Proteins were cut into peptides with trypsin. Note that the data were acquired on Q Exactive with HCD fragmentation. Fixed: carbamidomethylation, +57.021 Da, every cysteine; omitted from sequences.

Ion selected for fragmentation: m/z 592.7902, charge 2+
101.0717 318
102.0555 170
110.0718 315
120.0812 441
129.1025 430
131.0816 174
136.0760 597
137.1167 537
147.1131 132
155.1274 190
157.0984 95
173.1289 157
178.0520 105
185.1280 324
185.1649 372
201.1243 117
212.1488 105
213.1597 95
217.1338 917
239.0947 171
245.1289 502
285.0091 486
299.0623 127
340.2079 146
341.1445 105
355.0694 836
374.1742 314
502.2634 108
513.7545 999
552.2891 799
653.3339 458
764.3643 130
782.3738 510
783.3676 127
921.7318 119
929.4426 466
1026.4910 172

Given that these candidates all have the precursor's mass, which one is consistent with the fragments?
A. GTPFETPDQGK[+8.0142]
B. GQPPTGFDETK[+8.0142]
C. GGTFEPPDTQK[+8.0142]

A. Count the b and y ions that match: 9 for A, 1 for B and 1 for C.

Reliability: near certain, 99%
Peak assignments: 513.7545: y9^2+, 552.2891: y5, 137.1167: y1-18, 782.3738: y7, 929.4426: y8, 653.3339: y6, 120.0812: imm(F), 101.0717: imm(Q), 374.1742: internal-PFE, 155.1274: y1, 131.0816: a2, 1026.4910: y9, 102.0555: imm(E), 340.2079: y3, 764.3643: y7-18, 341.1445: internal-PDQ, 212.1488: y2